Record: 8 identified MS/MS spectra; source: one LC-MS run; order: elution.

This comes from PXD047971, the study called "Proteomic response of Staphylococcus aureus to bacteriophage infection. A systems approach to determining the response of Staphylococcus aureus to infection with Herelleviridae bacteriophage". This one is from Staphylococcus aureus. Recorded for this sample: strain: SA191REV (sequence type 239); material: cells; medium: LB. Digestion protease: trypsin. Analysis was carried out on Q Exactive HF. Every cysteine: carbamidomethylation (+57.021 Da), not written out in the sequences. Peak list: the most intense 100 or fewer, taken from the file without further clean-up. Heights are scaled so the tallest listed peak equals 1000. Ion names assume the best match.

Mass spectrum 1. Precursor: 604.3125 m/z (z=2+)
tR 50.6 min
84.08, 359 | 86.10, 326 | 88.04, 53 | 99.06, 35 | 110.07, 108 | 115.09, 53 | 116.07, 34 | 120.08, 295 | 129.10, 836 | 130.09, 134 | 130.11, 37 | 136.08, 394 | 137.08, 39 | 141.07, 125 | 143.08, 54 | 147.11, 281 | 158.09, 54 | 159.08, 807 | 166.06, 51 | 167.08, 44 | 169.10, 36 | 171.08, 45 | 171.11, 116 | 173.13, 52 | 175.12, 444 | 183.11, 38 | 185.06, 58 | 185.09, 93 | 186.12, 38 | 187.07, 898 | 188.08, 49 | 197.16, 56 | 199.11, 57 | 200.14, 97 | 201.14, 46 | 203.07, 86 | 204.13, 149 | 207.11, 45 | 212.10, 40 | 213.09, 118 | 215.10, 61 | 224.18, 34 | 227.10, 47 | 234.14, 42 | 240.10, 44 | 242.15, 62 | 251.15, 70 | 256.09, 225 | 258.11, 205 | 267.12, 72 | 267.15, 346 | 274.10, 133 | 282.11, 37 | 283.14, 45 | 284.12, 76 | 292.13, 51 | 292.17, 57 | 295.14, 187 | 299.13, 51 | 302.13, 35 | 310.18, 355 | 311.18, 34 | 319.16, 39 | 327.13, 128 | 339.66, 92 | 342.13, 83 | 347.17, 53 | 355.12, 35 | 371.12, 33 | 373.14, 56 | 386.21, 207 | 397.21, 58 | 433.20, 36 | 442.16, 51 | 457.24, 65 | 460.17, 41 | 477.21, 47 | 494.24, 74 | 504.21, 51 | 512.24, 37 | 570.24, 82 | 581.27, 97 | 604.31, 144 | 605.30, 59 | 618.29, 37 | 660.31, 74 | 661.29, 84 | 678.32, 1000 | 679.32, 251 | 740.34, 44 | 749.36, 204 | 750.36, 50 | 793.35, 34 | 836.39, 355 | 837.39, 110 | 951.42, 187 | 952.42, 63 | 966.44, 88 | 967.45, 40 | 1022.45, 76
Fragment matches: 147.11 -> y1 +K, 234.14 -> y2 +S, 397.21 -> y3 +Y, 512.24 -> y4 +D, 740.34 -> y6 +DL, 966.44 -> y8 +PE, 129.10 -> y1-H2O, 130.09 -> y1-NH3, 224.18 -> b2-H2O, 604.31 -> prec++, 84.08 -> imm K-NH3, 86.10 -> imm L/I, 88.04 -> imm D, 136.08 -> imm Y, 130.11 -> y1-H2O 13C, 137.08 -> imm Y 13C, 967.45 -> y8 13C
Call: KIPEDLDYSK
Confidence: 0.90
Other possibilities: n/a
PTMs: none | Monoisotopic mass: 1206.6132 Da | Cleavages seen: 6 of 9 | Protein: tRNA uridine 5-carboxymethylaminomethyl modification enzyme MnmG (mnmG, P64229) | Location: 565-574 | Species: Staphylococcus aureus | Precursor neutral mass: 1206.610 Da
Likely interfering peptide: DAADSAPSFGDR (2+), giving 175.12 -> y1, 187.07 -> b2, 258.11 -> b3, 347.17 -> y3, 373.14 -> b4, 460.17 -> b5, 494.24 -> y4, 581.27 -> y5, 678.32 -> y6, 749.36 -> y7, 836.39 -> y8, 951.42 -> y9, 1022.45 -> y10

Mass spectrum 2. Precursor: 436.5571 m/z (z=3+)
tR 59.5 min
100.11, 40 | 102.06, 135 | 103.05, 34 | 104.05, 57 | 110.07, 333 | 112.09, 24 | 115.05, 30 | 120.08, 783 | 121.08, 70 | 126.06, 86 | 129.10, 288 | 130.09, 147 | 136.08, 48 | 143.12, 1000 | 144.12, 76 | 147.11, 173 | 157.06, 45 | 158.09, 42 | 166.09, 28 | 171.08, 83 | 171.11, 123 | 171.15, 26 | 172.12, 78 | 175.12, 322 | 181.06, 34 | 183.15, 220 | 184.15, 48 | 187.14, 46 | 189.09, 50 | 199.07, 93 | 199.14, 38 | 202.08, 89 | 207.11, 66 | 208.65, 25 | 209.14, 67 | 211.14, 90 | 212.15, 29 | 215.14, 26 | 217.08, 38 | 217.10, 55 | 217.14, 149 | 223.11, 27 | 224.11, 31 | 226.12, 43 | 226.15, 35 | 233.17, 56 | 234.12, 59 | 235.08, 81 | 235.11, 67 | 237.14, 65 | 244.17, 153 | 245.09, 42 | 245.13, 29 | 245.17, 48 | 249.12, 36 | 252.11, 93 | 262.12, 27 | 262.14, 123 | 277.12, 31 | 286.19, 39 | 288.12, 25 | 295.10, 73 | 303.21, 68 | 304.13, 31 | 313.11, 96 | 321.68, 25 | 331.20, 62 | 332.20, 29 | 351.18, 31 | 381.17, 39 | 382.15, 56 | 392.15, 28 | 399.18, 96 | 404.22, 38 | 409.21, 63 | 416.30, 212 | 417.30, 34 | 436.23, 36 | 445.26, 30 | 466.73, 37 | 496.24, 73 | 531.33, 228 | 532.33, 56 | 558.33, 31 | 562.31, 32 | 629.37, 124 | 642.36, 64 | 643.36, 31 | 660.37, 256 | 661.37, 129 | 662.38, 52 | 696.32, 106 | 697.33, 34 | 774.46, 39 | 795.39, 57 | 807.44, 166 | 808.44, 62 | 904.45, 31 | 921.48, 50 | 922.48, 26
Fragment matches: 175.12 -> y1 +R, 303.21 -> y2 +K, 416.30 -> y3 +L, 208.65 -> y3++, 531.33 -> y4 +D, 660.37 -> y5 +E, 807.44 -> y6 +F, 404.22 -> y6++, 921.48 -> y7 +N, 171.11 -> b2 +GI, 158.09 -> y1-NH3, 286.19 -> y2-NH3, 642.36 -> y5-H2O, 321.68 -> y5-H2O++, 904.45 -> y7-NH3, 496.24 -> y8-NH3++, 143.12 -> a2, 189.09 -> int ES-CO, 199.07 -> int ES-H2O, 202.08 -> int SN, 217.08 -> int ES, 234.12 -> int NF-CO, 249.12 -> int FE-CO, 262.12 -> int NF, 277.12 -> int FE, 392.15 -> int FED, 102.06 -> imm E, 112.09 -> imm R-NH3, 120.08 -> imm F, 121.08 -> imm F 13C, 144.12 -> a2 13C, 417.30 -> y3 13C, 532.33 -> y4 13C, 643.36 -> y5-H2O 13C, 661.37 -> y5 13C, 662.38 -> y5 13C2, 808.44 -> y6 13C, 922.48 -> y7 13C
Call: GIESNFEDLKR
Confidence: 0.99
Other possibilities: n/a
PTMs: none | Monoisotopic mass: 1306.6517 Da | Cleavages seen: 8 of 10 | Protein: Cytidylate kinase (cmk, P63805) | Location: 161-171 | Species: Staphylococcus aureus | Precursor neutral mass: 1306.649 Da

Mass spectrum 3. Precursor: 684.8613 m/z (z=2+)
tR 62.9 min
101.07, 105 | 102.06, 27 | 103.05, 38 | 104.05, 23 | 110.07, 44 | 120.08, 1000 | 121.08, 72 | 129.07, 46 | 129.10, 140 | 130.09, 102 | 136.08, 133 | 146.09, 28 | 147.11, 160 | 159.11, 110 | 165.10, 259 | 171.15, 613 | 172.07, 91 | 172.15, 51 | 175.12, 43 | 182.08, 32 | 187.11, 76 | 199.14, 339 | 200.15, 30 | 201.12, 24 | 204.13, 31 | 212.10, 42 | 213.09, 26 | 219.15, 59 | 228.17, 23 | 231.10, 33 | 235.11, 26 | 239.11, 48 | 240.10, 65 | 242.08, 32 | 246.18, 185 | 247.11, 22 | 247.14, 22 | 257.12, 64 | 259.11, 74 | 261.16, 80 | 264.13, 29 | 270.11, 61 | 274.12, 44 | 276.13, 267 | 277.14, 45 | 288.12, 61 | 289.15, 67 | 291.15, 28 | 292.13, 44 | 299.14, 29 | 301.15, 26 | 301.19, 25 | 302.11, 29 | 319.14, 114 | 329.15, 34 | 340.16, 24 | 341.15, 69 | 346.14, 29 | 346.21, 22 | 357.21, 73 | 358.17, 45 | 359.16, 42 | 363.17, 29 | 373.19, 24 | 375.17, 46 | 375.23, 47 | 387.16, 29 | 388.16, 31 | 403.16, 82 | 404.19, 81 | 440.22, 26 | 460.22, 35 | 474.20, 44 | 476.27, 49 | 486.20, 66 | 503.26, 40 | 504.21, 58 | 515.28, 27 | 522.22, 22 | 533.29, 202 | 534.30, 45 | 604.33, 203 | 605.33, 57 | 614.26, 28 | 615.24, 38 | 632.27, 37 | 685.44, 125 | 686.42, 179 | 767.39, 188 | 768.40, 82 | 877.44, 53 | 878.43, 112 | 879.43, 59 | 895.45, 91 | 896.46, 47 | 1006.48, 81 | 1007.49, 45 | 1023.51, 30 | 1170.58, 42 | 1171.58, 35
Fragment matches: 147.11 -> y1 +K, 246.18 -> y2 +V, 375.23 -> y3 +E, 476.27 -> y4 +T, 533.29 -> y5 +G, 604.33 -> y6 +A, 767.39 -> y7 +Y, 895.45 -> y8 +Q, 1023.51 -> y9 +Q, 1170.58 -> y10 +F, 199.14 -> b2 +VV, 346.21 -> b3 +F, 129.10 -> y1-H2O, 130.09 -> y1-NH3, 228.17 -> y2-H2O, 357.21 -> y3-H2O, 515.28 -> y5-H2O, 877.44 -> y8-H2O, 878.43 -> y8-NH3, 1006.48 -> y9-NH3, 503.26 -> y9-H2O++, 171.15 -> a2, 129.07 -> int AG, 213.09 -> int TE-H2O, 219.15 -> int VF-CO, 231.10 -> int TE, 235.11 -> int YA, 247.14 -> int VF, 257.12 -> int QQ, 264.13 -> int QY-CO, 270.11 -> int GTE-H2O, 276.13 -> int FQ, 288.12 -> int GTE, 292.13 -> int QY, 359.16 -> int AGTE, 363.17 -> int QYA, 404.19 -> int FQQ, 101.07 -> imm Q, 102.06 -> imm E, 120.08 -> imm F, 136.08 -> imm Y, 121.08 -> imm F 13C, 172.15 -> a2 13C, 200.15 -> b2 13C, 277.14 -> int FQ 13C, 534.30 -> y5 13C, 605.33 -> y6 13C, 768.40 -> y7 13C, 879.43 -> y8-NH3 13C, 896.46 -> y8 13C, 1007.49 -> y9-NH3 13C, 1171.58 -> y10 13C
Call: VVFQQYAGTEVK
Confidence: 0.99
Other possibilities: n/a
PTMs: none | Monoisotopic mass: 1367.7085 Da | Cleavages seen: 10 of 11 | Precursor neutral mass: 1367.708 Da

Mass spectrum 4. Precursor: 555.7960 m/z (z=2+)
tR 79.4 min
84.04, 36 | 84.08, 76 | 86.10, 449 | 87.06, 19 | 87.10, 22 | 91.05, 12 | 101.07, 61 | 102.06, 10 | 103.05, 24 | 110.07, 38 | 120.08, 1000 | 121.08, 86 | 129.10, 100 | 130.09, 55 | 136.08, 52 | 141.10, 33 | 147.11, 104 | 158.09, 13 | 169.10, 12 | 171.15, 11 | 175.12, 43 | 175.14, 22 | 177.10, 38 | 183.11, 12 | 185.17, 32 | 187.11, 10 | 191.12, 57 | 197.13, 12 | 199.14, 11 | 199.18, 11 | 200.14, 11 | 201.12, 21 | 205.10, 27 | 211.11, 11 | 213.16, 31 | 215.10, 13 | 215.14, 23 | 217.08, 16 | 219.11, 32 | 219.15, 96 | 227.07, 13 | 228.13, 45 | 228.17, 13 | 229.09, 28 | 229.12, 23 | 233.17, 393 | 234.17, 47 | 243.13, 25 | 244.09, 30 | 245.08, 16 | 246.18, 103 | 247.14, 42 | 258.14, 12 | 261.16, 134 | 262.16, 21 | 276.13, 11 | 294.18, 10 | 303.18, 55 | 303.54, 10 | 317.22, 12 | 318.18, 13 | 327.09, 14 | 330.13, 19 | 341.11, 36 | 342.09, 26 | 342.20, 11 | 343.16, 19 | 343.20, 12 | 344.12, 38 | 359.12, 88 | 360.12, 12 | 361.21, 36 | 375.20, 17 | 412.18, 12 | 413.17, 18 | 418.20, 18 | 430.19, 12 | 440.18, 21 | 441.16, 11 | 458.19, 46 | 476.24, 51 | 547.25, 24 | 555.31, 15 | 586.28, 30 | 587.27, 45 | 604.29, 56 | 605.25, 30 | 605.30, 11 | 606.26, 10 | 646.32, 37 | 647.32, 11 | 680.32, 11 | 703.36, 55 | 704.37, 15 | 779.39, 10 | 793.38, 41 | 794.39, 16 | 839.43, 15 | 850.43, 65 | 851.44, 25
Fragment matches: 147.11 -> y1 +K, 246.18 -> y2 +V, 361.21 -> y3 +D, 476.24 -> y4 +D, 604.29 -> y5 +Q, 703.36 -> y6 +V, 850.43 -> y7 +F, 261.16 -> b2 +FL, 129.10 -> y1-H2O, 130.09 -> y1-NH3, 228.17 -> y2-H2O, 586.28 -> y5-H2O, 587.27 -> y5-NH3, 233.17 -> a2, 187.11 -> int DV-CO, 200.14 -> int VQ-CO, 215.10 -> int DV, 219.15 -> int FV-CO, 228.13 -> int VQ, 244.09 -> int QD, 247.14 -> int FV, 330.13 -> int DDV, 343.16 -> int VQD, 359.12 -> int QDD, 375.20 -> int FVQ, 458.19 -> int VQDD, 84.04 -> imm Q-NH3, 84.08 -> imm K-NH3, 86.10 -> imm L/I, 101.07 -> imm Q, 120.08 -> imm F, 87.10 -> imm L/I 13C, 121.08 -> imm F 13C, 234.17 -> a2 13C, 262.16 -> b2 13C, 360.12 -> int QDD 13C, 605.30 -> y5 13C, 704.37 -> y6 13C, 851.44 -> y7 13C
Call: FLFVQDDVK
Confidence: 0.99
Other possibilities: n/a
PTMs: none | Monoisotopic mass: 1109.5757 Da | Cleavages seen: 7 of 8 | Precursor neutral mass: 1109.577 Da

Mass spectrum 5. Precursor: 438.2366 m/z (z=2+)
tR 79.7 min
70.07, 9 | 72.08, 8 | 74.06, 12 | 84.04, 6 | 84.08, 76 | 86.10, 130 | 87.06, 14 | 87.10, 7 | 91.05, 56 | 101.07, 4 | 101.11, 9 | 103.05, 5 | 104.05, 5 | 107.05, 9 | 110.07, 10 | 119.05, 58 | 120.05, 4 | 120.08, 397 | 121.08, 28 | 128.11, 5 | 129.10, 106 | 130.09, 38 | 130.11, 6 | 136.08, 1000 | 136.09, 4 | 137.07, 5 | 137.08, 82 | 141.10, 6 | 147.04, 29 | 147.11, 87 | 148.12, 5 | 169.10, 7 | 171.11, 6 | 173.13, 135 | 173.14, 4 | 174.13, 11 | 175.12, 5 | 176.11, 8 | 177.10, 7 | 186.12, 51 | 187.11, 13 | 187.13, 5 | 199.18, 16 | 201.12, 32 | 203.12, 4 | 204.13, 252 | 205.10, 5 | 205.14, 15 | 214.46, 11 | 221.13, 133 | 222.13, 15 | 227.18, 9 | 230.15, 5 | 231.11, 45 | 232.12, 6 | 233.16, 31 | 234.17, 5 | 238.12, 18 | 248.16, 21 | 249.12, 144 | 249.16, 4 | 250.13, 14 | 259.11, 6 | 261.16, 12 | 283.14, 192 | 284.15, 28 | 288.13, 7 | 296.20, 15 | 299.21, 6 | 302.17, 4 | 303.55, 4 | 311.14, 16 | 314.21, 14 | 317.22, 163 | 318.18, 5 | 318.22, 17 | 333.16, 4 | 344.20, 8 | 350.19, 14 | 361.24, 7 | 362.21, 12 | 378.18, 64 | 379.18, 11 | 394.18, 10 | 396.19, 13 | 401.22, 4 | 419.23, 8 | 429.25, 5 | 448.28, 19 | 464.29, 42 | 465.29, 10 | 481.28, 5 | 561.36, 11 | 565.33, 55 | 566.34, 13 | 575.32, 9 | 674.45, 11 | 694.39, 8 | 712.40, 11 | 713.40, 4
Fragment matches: 147.11 -> y1 +K, 204.13 -> y2 +G, 317.22 -> y3 +L, 464.29 -> y4 +F, 565.33 -> y5 +T, 712.40 -> y6 +F, 311.14 -> b2 +YF, 129.10 -> y1-H2O, 130.09 -> y1-NH3, 186.12 -> y2-H2O, 187.11 -> y2-NH3, 299.21 -> y3-H2O, 694.39 -> y6-H2O, 394.18 -> b3-H2O, 283.14 -> a2, 171.11 -> int LG, 221.13 -> int FT-CO, 231.11 -> int FT-H2O, 233.16 -> int FL-CO, 249.12 -> int FT, 261.16 -> int FL, 318.18 -> int FLG, 344.20 -> int TFL-H2O, 362.21 -> int TFL, 378.18 -> int FTF-H2O, 396.19 -> int FTF, 419.23 -> int TFLG, 74.06 -> imm T, 84.08 -> imm K-NH3, 86.10 -> imm L/I, 101.11 -> imm K, 120.08 -> imm F, 136.08 -> imm Y, 87.10 -> imm L/I 13C, 121.08 -> imm F 13C, 130.11 -> y1-H2O 13C, 137.08 -> imm Y 13C, 148.12 -> y1 13C, 187.13 -> y2-H2O 13C, 205.14 -> y2 13C, 222.13 -> int FT-CO 13C, 232.12 -> int FT-H2O 13C, 234.17 -> int FL-CO 13C, 250.13 -> int FT 13C, 284.15 -> a2 13C, 318.22 -> y3 13C, 379.18 -> int FTF-H2O 13C, 465.29 -> y4 13C, 566.34 -> y5 13C, 713.40 -> y6 13C
Call: YFTFLGK
Confidence: 0.99
Other possibilities: n/a
PTMs: none | Monoisotopic mass: 874.4589 Da | Cleavages seen: 6 of 6 | Protein: Tyrosine--tRNA ligase (tyrS, Q99TD5) | Location: 270-276 | Species: Staphylococcus aureus | Precursor neutral mass: 874.459 Da

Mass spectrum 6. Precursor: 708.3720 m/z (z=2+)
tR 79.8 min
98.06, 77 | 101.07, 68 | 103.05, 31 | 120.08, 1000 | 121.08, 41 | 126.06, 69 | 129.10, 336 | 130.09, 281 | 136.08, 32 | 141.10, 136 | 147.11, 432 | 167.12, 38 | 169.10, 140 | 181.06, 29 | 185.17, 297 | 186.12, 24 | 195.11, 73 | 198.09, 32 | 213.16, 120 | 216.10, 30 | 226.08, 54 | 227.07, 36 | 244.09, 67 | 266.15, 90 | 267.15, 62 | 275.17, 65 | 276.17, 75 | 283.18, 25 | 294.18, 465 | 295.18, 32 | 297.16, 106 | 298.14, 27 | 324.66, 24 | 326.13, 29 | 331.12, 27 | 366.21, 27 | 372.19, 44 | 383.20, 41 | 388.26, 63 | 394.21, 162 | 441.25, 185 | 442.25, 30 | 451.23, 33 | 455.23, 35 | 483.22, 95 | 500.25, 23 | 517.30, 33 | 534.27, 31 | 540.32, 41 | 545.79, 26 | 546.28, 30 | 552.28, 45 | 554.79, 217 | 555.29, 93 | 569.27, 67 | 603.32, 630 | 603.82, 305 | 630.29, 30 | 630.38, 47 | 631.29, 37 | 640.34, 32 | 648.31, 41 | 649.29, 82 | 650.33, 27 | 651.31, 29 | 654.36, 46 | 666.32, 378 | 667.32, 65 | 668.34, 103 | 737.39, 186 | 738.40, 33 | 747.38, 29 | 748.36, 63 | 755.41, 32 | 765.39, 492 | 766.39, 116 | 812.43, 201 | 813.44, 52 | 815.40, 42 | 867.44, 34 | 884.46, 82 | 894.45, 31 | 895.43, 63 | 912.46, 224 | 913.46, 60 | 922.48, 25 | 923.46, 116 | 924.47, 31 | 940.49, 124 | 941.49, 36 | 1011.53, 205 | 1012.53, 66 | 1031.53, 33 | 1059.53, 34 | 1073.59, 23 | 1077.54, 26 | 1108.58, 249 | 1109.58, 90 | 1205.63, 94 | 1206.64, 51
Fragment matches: 147.11 -> y1 +K, 275.17 -> y3 +GA, 388.26 -> y4 +L, 517.30 -> y5 +E, 630.38 -> y6 +L, 1073.59 -> y10, 244.09 -> b2 +QD, 129.10 -> y1-H2O, 130.09 -> y1-NH3, 226.08 -> b2-H2O, 227.07 -> b2-NH3, 326.13 -> b3-NH3, 101.07 -> a1, 216.10 -> a2
Call: QDVSDQLLELGAK
Confidence: 0.90
Other possibilities: n/a
PTMs: none | Monoisotopic mass: 1414.7304 Da | Cleavages seen: 7 of 12 | Precursor neutral mass: 1414.729 Da

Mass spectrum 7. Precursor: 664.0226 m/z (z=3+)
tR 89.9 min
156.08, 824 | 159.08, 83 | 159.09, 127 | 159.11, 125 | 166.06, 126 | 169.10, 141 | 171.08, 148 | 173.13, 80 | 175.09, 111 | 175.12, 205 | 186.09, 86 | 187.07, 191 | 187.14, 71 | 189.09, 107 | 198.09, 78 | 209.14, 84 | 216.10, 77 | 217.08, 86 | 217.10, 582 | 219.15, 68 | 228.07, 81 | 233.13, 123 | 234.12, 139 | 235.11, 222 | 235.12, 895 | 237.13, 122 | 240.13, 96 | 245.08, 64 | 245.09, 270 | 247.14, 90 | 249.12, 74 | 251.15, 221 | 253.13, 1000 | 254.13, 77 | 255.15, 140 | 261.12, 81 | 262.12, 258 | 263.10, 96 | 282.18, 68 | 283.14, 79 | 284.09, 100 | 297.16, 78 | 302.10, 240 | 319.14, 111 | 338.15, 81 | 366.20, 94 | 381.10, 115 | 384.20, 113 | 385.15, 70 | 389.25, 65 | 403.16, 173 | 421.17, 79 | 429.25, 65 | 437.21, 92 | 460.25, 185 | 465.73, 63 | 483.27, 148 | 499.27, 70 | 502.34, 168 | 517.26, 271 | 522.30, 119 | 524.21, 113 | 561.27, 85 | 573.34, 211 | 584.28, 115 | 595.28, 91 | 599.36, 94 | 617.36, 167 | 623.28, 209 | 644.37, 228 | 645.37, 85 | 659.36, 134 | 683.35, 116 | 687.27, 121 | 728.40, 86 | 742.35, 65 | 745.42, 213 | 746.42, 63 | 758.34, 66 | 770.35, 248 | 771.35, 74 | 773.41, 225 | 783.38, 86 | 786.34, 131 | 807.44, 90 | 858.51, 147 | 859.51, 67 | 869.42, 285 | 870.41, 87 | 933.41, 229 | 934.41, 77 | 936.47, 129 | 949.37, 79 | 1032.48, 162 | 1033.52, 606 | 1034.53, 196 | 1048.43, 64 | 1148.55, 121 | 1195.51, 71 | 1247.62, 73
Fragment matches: 175.12 -> y1 +R, 389.25 -> y3 +IT, 502.34 -> y4 +I, 617.36 -> y5 +D, 745.42 -> y6 +Q, 858.51 -> y7 +L, 251.15 -> b2 +LH, 465.73 -> b8++, 599.36 -> y5-H2O, 728.40 -> y6-NH3, 159.09 -> imm W, 746.42 -> y6 13C, 859.51 -> y7 13C
Call: LHLGHAWDTTLQDIITR
Confidence: 0.90
Other possibilities: n/a
PTMs: none | Monoisotopic mass: 1989.0432 Da | Cleavages seen: 8 of 16 | Protein: Valine--tRNA ligase (valS, Q931Q1) | Location: 50-66 | Species: Staphylococcus aureus | Precursor neutral mass: 1989.046 Da
Likely interfering peptide: APAIFVIQNNNYAISTPR (3+), giving 169.10 -> b2, 240.13 -> b3, 460.25 -> y4, 573.34 -> y5, 644.37 -> y6, 807.44 -> y7

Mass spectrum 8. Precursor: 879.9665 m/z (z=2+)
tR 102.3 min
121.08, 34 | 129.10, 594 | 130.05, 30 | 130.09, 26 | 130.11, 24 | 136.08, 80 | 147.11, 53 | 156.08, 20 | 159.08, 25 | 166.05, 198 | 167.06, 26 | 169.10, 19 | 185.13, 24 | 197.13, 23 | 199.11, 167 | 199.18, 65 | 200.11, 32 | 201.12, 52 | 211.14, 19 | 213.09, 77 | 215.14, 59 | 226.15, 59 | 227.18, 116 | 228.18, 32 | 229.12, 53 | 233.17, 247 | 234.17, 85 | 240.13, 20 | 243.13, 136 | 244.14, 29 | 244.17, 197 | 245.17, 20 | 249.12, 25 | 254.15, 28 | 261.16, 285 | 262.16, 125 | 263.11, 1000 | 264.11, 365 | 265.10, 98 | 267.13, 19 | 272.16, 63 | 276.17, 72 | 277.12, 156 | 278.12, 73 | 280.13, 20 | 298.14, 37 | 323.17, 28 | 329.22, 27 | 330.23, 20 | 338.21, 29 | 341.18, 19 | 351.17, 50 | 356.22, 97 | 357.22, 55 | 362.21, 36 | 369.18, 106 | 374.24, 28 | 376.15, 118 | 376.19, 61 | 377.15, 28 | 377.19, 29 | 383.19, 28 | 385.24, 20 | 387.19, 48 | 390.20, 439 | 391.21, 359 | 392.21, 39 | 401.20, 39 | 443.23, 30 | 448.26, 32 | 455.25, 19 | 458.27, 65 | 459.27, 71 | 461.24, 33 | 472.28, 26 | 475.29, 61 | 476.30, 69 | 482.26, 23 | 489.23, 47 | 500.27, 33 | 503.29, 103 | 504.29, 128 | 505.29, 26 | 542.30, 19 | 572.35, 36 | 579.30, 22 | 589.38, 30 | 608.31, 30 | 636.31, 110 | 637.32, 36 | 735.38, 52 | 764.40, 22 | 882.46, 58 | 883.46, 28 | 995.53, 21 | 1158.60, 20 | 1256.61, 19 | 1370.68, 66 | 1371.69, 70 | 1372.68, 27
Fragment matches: 147.11 -> y1 +K, 244.17 -> y2 +P, 448.26 -> y4 +GF, 579.30 -> y5 +M, 636.31 -> y6 +G, 735.38 -> y7 +V, 882.46 -> y8 +F, 995.53 -> y9 +I, 1158.60 -> y10 +Y, 1370.68 -> y12 +PD, 261.16 -> b2 +LF, 764.40 -> b6, 129.10 -> y1-H2O, 130.09 -> y1-NH3, 226.15 -> y2-H2O, 1256.61 -> y11-NH3, 233.17 -> a2, 136.08 -> imm Y, 130.11 -> y1-H2O 13C, 234.17 -> a2 13C, 245.17 -> y2 13C, 262.16 -> b2 13C, 637.32 -> y6 13C, 883.46 -> y8 13C, 1371.69 -> y12 13C, 1372.68 -> y12 13C2
Call: LFKPDYIFVGMGFPK
Confidence: 0.99
Other possibilities: n/a
PTMs: none | Monoisotopic mass: 1757.9215 Da | Cleavages seen: 11 of 14 | Precursor neutral mass: 1757.918 Da